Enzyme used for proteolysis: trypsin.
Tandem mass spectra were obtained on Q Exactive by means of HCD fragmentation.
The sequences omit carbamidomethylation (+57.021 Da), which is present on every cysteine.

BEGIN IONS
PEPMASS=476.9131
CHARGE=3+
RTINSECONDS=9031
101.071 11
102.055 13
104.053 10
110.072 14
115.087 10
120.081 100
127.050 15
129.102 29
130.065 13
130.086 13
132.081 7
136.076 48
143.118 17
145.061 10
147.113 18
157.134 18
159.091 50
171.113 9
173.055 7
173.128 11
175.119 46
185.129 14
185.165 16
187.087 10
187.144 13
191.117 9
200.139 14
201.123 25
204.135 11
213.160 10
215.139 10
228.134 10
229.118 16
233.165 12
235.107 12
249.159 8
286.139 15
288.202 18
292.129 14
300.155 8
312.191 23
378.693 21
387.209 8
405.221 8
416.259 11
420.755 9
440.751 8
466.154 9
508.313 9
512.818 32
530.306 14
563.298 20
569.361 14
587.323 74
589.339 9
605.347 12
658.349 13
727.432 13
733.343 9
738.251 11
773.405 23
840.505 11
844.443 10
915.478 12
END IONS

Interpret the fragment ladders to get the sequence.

For the precursor at m/z 476.9131 in charge state 3+, the neutral mass is 1427.717 Da.

y series, C-terminal end first, starting from the mass of water plus a proton (19.018):
y1 175.119: +156.101 = R
y2 288.202: +113.083 = L/I
y3 416.259: +128.057 = Q
y4 530.306: +114.047 = N
y5 587.323: +57.017 = G
y6 773.405: +186.082 = W
y7 844.443: +71.038 = A
y8 915.478: +71.035 = A
How far from the last y ion to MH+? 513.25 = a gap that this step does not resolve

b series from the N-terminal end, starting value H+ (1.007):
b2 173.055: +172.048 = a gap that fits D + G (order open)
b3 286.139: +113.084 = L/I

Joining the ladders at b 286.139 and y 915.478: 228.12 = a gap that fits D + L/I, or E + V (order open)

Partial sequence: [gap 172.048]L[gap 228.12]AAWGNQLR. Any L could be I.

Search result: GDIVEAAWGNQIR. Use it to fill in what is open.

172.048 = GD (calculated 172.048)
228.12 = VE (calculated 228.111)
Total: 1427.716 Da calculated, 1427.717 Da from the precursor.

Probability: 99%
Explained peaks: 101.071 imm(Q), 102.055 imm(E), 145.061 a2+, 159.091 imm(W), 173.055 b2+, 175.119 y1+, 286.139 b3+, 288.202 y2+, 300.155 internal VEA, 378.693 y6-NH3++, 387.209 y6++, 416.259 y3+, 530.306 y4+, 563.298 y10-H2O++, 587.323 y5+, 773.405 y6+, 844.443 y7+, 915.478 y8+